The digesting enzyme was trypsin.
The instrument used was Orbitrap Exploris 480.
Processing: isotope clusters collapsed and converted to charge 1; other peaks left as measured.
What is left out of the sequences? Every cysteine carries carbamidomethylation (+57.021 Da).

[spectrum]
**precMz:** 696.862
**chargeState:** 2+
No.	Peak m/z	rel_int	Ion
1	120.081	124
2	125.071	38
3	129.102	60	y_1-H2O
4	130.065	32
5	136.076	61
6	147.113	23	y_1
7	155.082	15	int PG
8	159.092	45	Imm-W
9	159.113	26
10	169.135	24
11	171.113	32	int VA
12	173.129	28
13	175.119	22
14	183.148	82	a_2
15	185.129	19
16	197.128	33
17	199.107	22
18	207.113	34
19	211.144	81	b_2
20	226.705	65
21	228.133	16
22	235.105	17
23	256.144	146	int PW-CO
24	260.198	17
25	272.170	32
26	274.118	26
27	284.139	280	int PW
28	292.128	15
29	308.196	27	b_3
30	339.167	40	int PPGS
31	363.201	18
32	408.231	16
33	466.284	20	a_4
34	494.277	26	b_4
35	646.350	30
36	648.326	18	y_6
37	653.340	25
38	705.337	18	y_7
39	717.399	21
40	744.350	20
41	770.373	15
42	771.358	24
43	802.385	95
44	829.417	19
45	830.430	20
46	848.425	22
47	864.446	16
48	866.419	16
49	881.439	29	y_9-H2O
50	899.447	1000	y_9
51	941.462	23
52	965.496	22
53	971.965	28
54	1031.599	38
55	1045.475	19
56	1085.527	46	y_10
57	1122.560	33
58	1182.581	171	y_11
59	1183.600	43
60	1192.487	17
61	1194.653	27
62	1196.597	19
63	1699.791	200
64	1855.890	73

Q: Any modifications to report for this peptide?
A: No, nothing to report.

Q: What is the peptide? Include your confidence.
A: PLPWPPGSDEVAK [99%]

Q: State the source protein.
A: Protein PRRC2A (PRRC2A, P48634), residues 863 to 875.

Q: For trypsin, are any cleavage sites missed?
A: None.

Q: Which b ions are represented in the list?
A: b2, b3 and b4.

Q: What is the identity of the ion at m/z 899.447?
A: The peak at m/z 899.447 belongs to y_9, i.e. the last 9 residues (PPGSDEVAK), charge 1+.